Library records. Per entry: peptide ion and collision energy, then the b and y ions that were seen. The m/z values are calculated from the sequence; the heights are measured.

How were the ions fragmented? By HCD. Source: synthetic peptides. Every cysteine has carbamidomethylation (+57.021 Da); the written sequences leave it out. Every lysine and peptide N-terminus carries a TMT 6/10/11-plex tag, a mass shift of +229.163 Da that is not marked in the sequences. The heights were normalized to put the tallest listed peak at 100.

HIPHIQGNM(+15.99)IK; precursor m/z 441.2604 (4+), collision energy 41
184.12	3	b1++
240.66	3	b2++
289.19	6	b3++
319.19	1	b6+++
357.72	51	b4++
367.23	61	b1
376.28	100	y1
414.26	8	b5++
468.26	1	y6++
478.29	12	b6++
480.31	67	b2
489.36	18	y2
506.80	7	b7++
563.82	10	b8++
577.37	3	b3
714.42	17	b4
827.51	3	b5

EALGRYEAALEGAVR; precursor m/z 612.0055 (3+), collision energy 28
175.12	100	y1
359.21	18	b1
378.73	64	b5++
402.25	82	y4
430.25	18	b2
524.78	55	b7++
531.29	18	y5
543.33	18	b3
595.82	18	b9++
600.36	18	b4
644.37	27	y6
652.36	27	b10++
702.88	9	y13++
715.41	18	y7
716.89	55	b11++
738.40	18	y14++
745.40	36	b12++
780.91	55	b13++
786.45	36	y8
830.45	36	b14++
915.49	9	y9
1078.55	9	y10

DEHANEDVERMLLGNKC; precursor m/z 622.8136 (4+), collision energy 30
179.05	21	y1
306.15	100	b3++
341.67	47	b4++
345.20	32	b1
398.69	47	b5++
463.21	26	b6++
474.24	32	b2
475.56	11	b10+++
519.24	11	b11+++
520.73	26	b7++
532.79	5	y7++
536.31	11	y2
556.93	21	b12+++
570.26	5	b8++
594.63	11	b13+++
610.84	11	y8++
611.30	37	b3
650.35	11	y3
675.37	16	y9++
682.34	5	b4
707.37	37	y4
715.35	11	y16+++
724.90	21	y10++
770.74	16	b16+++
778.35	16	b11++
782.41	47	y11++
820.45	11	y5
834.90	16	b12++
846.93	37	y12++
903.96	63	y13++
939.47	26	y14++

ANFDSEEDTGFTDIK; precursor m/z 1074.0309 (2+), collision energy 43
301.21	84	b1
376.28	96	y1
415.25	78	b2
489.36	97	y2
562.32	18	b3
604.39	16	y3
677.35	100	b4
705.43	11	y4
764.38	16	b5
852.50	4	y5
893.42	16	b6
909.52	6	y6
1010.57	7	y7
1022.46	7	b7
1125.60	2	y8
1137.49	17	b8
1238.54	2	b9
1295.56	4	b10

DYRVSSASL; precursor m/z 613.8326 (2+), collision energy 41
132.10	31	y1
219.13	47	y2
345.20	89	b1
382.22	5	b4++
425.73	15	b5++
469.25	23	b6++
504.77	12	b7++
508.26	30	b2
548.29	27	b8++
664.36	8	b3
719.40	11	y7
882.47	100	y8

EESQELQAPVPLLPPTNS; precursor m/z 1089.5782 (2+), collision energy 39
220.09	4	y2
321.14	3	y3
359.21	4	b1
418.19	20	y4
488.26	6	b2
515.25	100	y5
575.29	4	b3
703.35	10	b4
832.39	30	b5
838.47	2	y8
945.47	20	b6
1073.53	35	b7
1144.57	30	b8
1241.62	3	b9
1340.69	7	b10

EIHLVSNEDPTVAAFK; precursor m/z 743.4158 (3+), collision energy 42
305.18	78	b3++
359.21	35	b1
361.72	32	b4++
376.28	36	y1
411.26	9	b5++
454.77	6	b6++
472.30	63	b2
511.80	3	b7++
523.34	39	y2
576.32	4	b8++
594.38	38	y3
609.36	100	b3
633.83	9	b9++
665.42	44	y4
722.44	34	b4
764.49	12	y5
821.51	15	b5
865.53	6	y6
908.54	2	b6
962.59	9	y7
1022.58	2	b7
1151.63	2	b8
1266.65	4	b9

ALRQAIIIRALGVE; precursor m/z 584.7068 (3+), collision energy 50
148.06	73	y1
247.13	11	y2
285.70	46	b3++
301.21	91	b1
349.73	16	b4++
385.25	37	b5++
414.29	77	b2
441.79	89	b6++
498.33	100	b7++
554.87	35	b8++
570.39	26	b3
644.37	12	y6
698.45	7	b4
726.46	8	y13++
757.46	22	y7
769.49	9	b5
870.54	29	y8
882.57	24	b6
983.62	13	y9
995.66	12	b7
1054.66	16	y10
1182.72	9	y11

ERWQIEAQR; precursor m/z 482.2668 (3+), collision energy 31
175.12	82	y1
258.16	39	b2++
303.18	7	y2
308.67	4	y5++
351.20	12	b3++
359.21	8	b1
374.21	53	y3
415.23	22	b4++
465.74	2	y7++
471.77	19	b5++
503.26	90	y4
515.31	6	b2
536.29	100	b6++
543.79	15	y8++
571.81	74	b7++
616.34	58	y5
635.84	86	b8++
701.39	12	b3
744.40	17	y6
829.45	2	b4
930.48	19	y7
942.54	2	b5
1071.58	5	b6
1142.62	8	b7

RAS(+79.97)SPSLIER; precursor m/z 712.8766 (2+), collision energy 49
175.12	100	y1
304.16	10	y2
386.27	30	b1
417.25	5	y3
457.31	4	b2
530.33	4	y4
617.36	2	y5
714.41	9	y6
801.45	4	y7

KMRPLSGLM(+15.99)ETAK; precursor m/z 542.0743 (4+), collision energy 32
224.16	3	y2++
274.68	6	y3++
376.28	63	y1
410.26	6	b7+++
412.72	6	y5++
437.79	3	b3++
447.31	100	y2
447.95	31	b8+++
496.96	89	b9+++
539.98	66	b10+++
548.36	60	y3
573.66	20	b11+++
614.88	20	b7++
671.43	74	b8++
677.40	40	y4
744.94	26	b9++
809.46	20	b10++

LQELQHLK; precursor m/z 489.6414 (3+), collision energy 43
313.71	17	y3++
343.25	36	b1
376.28	100	y1
471.31	55	b2
489.36	89	y2
489.78	2	b6++
600.36	100	b3
626.42	20	y3
713.44	28	b4
754.48	1	y4
841.50	17	b5

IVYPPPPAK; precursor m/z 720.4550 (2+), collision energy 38
321.21	16	y4++
343.25	84	b1
369.74	12	y5++
376.28	14	y1
418.27	12	y6++
442.32	100	b2
447.31	4	y2
544.37	27	y3
605.39	63	b3
641.42	77	y4
702.44	5	b4
738.47	55	y5
835.52	47	y6
998.59	4	y7

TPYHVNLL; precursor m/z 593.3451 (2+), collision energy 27
245.19	3	y2
331.22	4	b1
359.23	5	y3
364.70	38	b4++
414.23	26	b5++
458.30	2	y4
471.26	100	b6++
527.80	69	b7++
591.33	13	b3
595.36	3	y5
728.39	13	b4
827.46	11	b5
855.47	1	y7